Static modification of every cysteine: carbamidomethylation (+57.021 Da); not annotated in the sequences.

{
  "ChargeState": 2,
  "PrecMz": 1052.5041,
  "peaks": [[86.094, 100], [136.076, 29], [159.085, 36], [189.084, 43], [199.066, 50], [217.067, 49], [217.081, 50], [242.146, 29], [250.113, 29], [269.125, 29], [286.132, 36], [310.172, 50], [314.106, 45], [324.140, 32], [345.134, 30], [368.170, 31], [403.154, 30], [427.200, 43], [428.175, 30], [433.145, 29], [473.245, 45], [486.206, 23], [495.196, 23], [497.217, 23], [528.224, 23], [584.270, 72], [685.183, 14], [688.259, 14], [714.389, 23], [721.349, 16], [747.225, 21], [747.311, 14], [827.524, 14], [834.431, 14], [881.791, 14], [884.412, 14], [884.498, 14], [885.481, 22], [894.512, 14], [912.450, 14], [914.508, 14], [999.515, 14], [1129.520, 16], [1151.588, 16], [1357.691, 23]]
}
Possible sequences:
* DTDTQWATWDGILQYYK | 80%
Precursor neutral mass: 2102.994 Da
Ions assigned: 136.076: imm Y, 189.084: a_2+, 217.081: b_2+, 310.172: y_2+, 314.106: b_3-H2O+, 473.245: y_3+, 584.270: y_4-NH3+, 714.389: y_5+, 747.311: b_6+, 884.498: y_7+, 999.515: y_8+, 1357.691: y_11+

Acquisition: The sample was taken from Klebsiella pneumoniae. Phosphoproteomics of bacteria using a phosphopeptide enrichment protocol designed to identify over 1000 phosphopeptides from a single bacterial sample, used to define serine/threonine phosphorylation motifs. Recorded for this sample: extract: phosphopeptide enrichment. Digest: trypsin. Acquisition instrument: TripleTOF 5600.